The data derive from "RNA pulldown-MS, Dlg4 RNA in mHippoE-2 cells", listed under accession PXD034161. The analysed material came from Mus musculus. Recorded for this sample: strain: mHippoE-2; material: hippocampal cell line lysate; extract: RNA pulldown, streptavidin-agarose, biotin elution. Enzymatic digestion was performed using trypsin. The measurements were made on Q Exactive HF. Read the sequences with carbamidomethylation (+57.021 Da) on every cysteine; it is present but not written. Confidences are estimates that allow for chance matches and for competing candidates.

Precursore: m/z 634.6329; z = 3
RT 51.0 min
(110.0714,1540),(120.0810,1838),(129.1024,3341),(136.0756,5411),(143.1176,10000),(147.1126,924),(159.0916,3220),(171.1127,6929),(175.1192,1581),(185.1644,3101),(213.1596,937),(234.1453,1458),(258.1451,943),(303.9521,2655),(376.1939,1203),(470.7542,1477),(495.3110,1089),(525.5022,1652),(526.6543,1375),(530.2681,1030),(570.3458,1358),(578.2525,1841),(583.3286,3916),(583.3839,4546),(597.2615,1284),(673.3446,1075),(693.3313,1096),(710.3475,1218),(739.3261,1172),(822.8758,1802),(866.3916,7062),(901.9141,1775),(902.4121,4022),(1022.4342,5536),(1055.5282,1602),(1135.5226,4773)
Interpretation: VASGSDLHLTDIDSDSNR, 0.99
Chemical formula: C76H124N24O33; Monoisotopic mass: 1900.8763 Da; Precursor error: +0.3 ppm; Explained intensity: 48%; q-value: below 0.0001; Source protein: Unconventional myosin-XVIIIa (Myo18a, Q9JMH9); Location: 70-87; Species: Mus musculus; Neutral mass: 1900.877 Da; Order not fixed by the main ion series: G4-D6, L7-H8, T10-D13, S14-D15, S16-N17
Fragment ions: {"175.1192": "y1", "376.1939": "y3", "578.2525": "y5", "1022.4342": "y9", "1135.5226": "y10", "693.3313": "y12(2+)", "822.8758": "y15(2+)", "866.3916": "y16(2+)", "901.9141": "y17(2+)", "171.1127": "b2", "258.1451": "b3", "143.1176": "a2", "110.0714": "Imm-H"}